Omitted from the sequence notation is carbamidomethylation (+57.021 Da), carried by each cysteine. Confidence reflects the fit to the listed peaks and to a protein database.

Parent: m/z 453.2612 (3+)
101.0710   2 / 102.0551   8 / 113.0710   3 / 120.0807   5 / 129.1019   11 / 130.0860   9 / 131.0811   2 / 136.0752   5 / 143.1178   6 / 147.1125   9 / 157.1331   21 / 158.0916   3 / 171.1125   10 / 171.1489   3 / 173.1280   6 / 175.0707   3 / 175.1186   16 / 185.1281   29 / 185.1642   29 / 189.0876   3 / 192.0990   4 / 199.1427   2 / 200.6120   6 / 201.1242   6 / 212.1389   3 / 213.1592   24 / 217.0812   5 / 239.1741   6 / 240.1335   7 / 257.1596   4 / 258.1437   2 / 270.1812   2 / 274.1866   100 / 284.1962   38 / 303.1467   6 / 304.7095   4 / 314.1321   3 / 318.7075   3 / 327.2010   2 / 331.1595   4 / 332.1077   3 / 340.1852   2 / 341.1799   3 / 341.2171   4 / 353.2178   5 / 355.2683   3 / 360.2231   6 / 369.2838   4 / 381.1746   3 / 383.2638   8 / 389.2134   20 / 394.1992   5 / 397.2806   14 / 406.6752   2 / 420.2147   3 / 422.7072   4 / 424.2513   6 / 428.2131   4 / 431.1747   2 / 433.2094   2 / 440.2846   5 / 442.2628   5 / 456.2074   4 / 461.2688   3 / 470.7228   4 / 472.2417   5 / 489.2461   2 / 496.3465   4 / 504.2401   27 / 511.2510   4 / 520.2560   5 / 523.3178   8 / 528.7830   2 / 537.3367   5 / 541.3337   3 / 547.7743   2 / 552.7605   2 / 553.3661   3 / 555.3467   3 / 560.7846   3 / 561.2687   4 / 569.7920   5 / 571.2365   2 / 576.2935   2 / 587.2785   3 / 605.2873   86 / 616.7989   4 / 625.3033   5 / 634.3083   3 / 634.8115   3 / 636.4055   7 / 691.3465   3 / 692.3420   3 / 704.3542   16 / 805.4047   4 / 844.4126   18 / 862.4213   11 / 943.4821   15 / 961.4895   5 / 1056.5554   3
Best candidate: IAVIVGTVTDDVR - 99%
Modifications: none
Chemical formula: C59H104N16O20
Theoretical neutral mass: 1356.7613 Da
Error: +0.4 ppm
Bond coverage: 11 of 12
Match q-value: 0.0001
Order not shown by the fragments: I1-A2
Labelled peaks: y1 175.1186; y2 274.1866; y3 389.2134; y4 504.2401; y5 605.2873; y5(2+) 303.1467; y6 704.3542; y7 805.4047; y8 862.4213; y9 961.4895; b2 185.1281; b3 284.1962; b4 397.2806; b5 496.3465; b6 553.3661; y1-NH3 158.0916; y2-NH3 257.1596; y5-H2O 587.2785; y7-H2O(2+) 394.1992; y8-H2O 844.4126; y8-H2O(2+) 422.7072; y9-H2O 943.4821; y9-H2O(2+) 472.2417; y10-H2O 1056.5554; y10-H2O(2+) 528.7830; b7-H2O 636.4055; a2 157.1331; a4 369.2838; int. AV-CO 143.1178; int. AV 171.1125; int. TV-CO 173.1280; int. VI-CO 185.1642; int. TD-CO 189.0876; int. TV 201.1242; int. VI 213.1592; int. TD 217.0812; int. VGT-H2O 240.1335; int. VGT 258.1437; int. IVG 270.1812; int. TDD 332.1077; int. AVIV 383.2638; int. VTDD 431.1747

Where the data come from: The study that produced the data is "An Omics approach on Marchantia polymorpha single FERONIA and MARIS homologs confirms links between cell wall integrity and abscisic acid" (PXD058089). The sample material stems from Marchantia polymorpha. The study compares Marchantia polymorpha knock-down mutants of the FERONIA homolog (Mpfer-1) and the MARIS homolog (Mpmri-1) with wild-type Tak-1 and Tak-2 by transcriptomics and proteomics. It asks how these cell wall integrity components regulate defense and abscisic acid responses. The sample: run type: fraction series; material: thallus with rhizoids; pooled conditions: Tak-1, Tak-2, Mpfer-1, Mpmri-1; extract: strong cation exchange fractionation; fraction: SCX fraction 6. Protease used: trypsin. How were the spectra acquired? On Q Exactive Plus, using HCD.